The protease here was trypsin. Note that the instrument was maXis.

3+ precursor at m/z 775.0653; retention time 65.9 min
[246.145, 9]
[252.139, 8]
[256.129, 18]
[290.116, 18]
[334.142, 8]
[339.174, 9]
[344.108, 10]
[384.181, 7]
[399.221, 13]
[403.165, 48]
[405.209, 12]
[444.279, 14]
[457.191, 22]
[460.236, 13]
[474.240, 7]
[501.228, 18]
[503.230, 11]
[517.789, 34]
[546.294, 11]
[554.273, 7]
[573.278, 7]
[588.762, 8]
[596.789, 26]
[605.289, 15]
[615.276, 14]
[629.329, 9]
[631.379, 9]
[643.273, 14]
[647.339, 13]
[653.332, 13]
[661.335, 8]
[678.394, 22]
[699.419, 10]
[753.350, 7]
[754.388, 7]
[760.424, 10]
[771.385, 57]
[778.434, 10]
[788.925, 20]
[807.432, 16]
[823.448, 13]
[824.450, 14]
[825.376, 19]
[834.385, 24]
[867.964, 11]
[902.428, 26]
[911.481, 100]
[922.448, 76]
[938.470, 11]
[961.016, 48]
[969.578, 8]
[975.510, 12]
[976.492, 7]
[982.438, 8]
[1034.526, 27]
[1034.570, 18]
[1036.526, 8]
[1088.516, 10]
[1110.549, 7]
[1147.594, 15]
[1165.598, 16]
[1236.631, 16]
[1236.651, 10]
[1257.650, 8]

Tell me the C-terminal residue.
Lysine (K)

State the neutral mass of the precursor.
2322.174 Da. Working: subtract the proton mass 1.00728 from the m/z, then multiply by 3.

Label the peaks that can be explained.
b3 (256.129) | int. AAM[+15.9949] (290.116) | int. M[+15.9949]VS (334.142) | b4 (403.165) | y4 (444.279) | y9^2+ (517.789) | y6 (678.394) | y14^2+ (760.424) | y15^2+ (788.925) | y7 (807.432) | y16^2+ (824.450) | y17^2+ (867.964) | y18^2+ (911.481) | y19^2+ (961.016) | y20^2+ (1034.526) | y9 (1034.570) | y10-H2O (1147.594) | y10 (1165.598) | y11 (1236.631)

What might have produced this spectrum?
[+42.0106]-AAAM[+15.9949]VSSAGGLLAMLNEPHPSLK [99%]